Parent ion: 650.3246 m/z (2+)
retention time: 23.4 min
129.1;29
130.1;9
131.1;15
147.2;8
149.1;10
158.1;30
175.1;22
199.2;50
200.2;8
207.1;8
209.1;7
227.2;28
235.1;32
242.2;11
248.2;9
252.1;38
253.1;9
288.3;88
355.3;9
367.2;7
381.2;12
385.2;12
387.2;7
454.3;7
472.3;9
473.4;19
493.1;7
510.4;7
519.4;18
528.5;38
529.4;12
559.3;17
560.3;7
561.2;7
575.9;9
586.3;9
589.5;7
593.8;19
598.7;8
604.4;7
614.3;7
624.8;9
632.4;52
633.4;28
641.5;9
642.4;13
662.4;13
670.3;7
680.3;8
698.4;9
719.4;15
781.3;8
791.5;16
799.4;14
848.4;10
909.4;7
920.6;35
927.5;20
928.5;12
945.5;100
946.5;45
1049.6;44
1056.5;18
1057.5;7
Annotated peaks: 147.2 is y1 +K, 248.2 is y2 +T, 385.2 is y3 +H, 472.3 is y4 +S, 559.3 is y5 +S, 719.4 is y6 +C(cam), 848.4 is y7 +E, 945.5 is y8 +P, 473.4 is y8(2+), 593.8 is y10(2+) +LQ, 227.2 is b2 +LL, 355.3 is b3 +Q, 129.1 is y1-H2O, 367.2 is y3-H2O, 454.3 is y4-H2O, 927.5 is y8-H2O, 1056.5 is y9-NH3, 209.1 is b2-H2O, 199.2 is a2, 641.5 is precursor-H2O(2+), 560.3 is y5 iso1, 928.5 is y8-H2O iso1, 946.5 is y8 iso1, 1057.5 is y9-NH3 iso1
Best hit: LLQPEC(cam)SSHTK - confident
Elemental formula: C54H90N16O19S | Calculated mass: 1298.6289 Da | Explained intensity: 40% | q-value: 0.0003 | Protein match: Uncharacterized protein (Tb03.30P12.1020, Q57ZA6) | Precursor neutral mass: 1298.635 Da

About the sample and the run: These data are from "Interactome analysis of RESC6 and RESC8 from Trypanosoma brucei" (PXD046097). The sample was prepared from Trypanosoma brucei. Conditions of this sample: strain: procyclic form 29-13; material: mitochondrial extract; extract: streptavidin pulldown of biotinylated proteins; genotype: RESC8-TurboID, RESC14 RNAi. Protease for the digest: trypsin. Acquired on Orbitrap Fusion Lumos with HCD. Fragment m/z values are accurate only to about 0.5.